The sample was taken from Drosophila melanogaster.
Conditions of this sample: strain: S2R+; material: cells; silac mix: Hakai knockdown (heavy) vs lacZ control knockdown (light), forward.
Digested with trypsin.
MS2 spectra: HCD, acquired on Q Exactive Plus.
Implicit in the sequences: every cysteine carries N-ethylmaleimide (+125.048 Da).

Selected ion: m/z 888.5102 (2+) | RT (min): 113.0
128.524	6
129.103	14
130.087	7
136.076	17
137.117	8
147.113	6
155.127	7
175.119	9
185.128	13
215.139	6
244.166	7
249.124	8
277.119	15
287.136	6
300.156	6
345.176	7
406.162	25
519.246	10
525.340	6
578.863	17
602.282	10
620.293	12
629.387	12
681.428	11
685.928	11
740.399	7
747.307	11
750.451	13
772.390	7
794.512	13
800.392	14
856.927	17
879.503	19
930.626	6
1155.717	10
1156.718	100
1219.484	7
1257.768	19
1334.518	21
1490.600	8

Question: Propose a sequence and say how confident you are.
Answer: FEELTPEK[Label:13C(6)15N(2)]LGVAGLVR[Label:13C(6)15N(4)]
Estimated probability: 99%

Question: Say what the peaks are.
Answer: {"185.13": "y1", "215.14": "internal-LT", "249.12": "a2", "277.12": "b2", "406.16": "b3", "519.25": "b4", "525.34": "y5", "578.86": "y11++", "602.28": "b5-H2O", "620.29": "b5", "629.39": "y12++", "681.43": "y7", "685.93": "y13++", "750.45": "y14++", "794.51": "y8", "879.50": "prec-H2O++", "930.63": "y9", "1156.72": "y11", "1257.77": "y12"}

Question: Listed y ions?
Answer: y1, y5, y7, y8, y9, y11, y12, y13 and y14.

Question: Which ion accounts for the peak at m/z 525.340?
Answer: The identity of the m/z 525.340 peak is y5: the last 5 residues (AGLVR), charge 1+.